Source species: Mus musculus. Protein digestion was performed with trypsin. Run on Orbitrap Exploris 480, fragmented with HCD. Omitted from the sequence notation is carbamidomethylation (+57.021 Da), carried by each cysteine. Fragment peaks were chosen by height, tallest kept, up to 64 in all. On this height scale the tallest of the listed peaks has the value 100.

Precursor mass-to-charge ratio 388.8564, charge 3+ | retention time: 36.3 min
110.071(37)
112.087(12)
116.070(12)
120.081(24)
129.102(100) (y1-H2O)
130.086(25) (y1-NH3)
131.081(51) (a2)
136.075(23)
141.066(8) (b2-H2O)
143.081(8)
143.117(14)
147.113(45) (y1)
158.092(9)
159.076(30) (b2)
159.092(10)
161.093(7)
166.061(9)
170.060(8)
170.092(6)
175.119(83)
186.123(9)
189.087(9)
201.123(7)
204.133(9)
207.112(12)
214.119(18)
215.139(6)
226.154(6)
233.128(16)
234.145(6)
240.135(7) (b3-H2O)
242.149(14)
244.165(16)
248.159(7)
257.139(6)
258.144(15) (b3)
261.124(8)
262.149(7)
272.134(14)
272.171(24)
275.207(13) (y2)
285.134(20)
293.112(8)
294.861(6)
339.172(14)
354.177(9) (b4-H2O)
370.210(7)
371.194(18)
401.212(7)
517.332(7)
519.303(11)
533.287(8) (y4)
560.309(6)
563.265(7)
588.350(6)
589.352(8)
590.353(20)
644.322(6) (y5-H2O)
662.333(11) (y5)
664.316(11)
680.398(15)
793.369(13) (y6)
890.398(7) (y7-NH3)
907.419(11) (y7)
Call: SAVNMEEEKK
Confidence in the match: 99%
Next best: none in contention
Mods: none
Calculated mass: 1163.5492 Da
Precursor mass error: -1.6 ppm
Explained intensity: 36%
From protein: Alpha-mannosidase 2 (Man2a1, P27046)
Species: Mus musculus
Residues the ladder does not order: S1-A2